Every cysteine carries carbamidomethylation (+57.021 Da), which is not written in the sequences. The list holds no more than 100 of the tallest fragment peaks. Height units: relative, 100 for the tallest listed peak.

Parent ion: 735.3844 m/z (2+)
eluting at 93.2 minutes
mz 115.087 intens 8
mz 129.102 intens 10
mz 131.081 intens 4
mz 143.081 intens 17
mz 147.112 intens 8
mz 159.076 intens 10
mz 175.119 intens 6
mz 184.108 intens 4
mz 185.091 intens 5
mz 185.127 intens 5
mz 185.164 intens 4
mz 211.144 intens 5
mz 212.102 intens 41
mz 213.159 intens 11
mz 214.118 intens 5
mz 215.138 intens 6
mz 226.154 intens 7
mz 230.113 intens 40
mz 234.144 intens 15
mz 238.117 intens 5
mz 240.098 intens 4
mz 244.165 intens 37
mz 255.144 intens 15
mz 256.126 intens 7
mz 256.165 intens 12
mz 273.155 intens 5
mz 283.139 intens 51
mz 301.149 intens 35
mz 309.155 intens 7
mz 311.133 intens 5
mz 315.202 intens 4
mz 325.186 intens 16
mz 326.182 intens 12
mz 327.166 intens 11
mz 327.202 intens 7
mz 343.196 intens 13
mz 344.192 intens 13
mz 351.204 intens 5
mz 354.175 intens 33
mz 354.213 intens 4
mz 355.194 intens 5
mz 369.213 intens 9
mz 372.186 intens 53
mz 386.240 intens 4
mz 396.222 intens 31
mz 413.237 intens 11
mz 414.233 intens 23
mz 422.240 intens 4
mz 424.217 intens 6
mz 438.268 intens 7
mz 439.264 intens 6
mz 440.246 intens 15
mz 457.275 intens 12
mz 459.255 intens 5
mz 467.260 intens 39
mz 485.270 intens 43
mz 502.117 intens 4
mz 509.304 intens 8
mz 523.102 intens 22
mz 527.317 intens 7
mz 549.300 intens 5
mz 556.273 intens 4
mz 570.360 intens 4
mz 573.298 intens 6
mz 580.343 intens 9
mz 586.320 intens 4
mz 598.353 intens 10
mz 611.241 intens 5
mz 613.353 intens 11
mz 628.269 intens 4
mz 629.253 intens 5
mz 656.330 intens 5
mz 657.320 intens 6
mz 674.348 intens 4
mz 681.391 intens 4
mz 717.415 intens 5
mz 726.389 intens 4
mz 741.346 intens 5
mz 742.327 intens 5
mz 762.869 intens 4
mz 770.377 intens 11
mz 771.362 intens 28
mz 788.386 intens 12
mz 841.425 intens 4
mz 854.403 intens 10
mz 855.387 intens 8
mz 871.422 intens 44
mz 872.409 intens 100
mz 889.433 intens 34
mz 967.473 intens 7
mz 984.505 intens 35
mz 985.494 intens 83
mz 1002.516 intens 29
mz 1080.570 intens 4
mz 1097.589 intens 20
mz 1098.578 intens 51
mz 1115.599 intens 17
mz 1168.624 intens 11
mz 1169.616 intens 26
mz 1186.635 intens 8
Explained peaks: no assignments
Candidate peptides: unknown

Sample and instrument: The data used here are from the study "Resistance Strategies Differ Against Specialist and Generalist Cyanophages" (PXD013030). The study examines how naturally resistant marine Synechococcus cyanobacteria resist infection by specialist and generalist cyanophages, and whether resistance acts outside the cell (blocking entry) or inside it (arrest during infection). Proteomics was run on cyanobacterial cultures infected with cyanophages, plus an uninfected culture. Experimental condition: organism: Synechococcus; treatment: cyanophage infection. The digestion used trypsin. Spectra were acquired by HCD fragmentation; the instrument was Q Exactive.